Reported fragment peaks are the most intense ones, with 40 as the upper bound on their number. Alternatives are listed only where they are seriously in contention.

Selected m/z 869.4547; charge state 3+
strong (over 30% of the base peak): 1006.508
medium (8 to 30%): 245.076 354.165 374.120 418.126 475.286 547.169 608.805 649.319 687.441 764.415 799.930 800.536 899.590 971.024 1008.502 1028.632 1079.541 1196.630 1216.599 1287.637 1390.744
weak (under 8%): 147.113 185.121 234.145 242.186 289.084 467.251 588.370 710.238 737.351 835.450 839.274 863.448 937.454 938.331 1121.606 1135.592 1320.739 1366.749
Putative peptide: (-17.03)-QLELKPSVQELAAHAASLAMTEASK (0.99)
Molecular formula: C113H188N30O38S; Theoretical neutral mass: 2605.3422 Da; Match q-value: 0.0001
Matched peaks: 147.113 = y1, 234.145 = y2, 242.186 = int. LK, 354.165 = b3, 467.251 = b4, 608.805 = y12(2+), 737.351 = y7, 764.415 = b14(2+), 799.930 = b15(2+), 835.450 = b16(2+), 863.448 = p-H2O(3+), 971.024 = b19(2+), 1006.508 = y20(2+), 1008.502 = y10, 1079.541 = y11, 1135.592 = b10, 1216.599 = y12, 1287.637 = y13

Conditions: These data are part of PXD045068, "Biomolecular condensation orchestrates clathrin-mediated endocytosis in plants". Taxon: Arabidopsis thaliana. Experimental condition: strain: PSB-D; material: cell suspension culture. The proteins underwent trypsin digestion. Instrument: Q Exactive.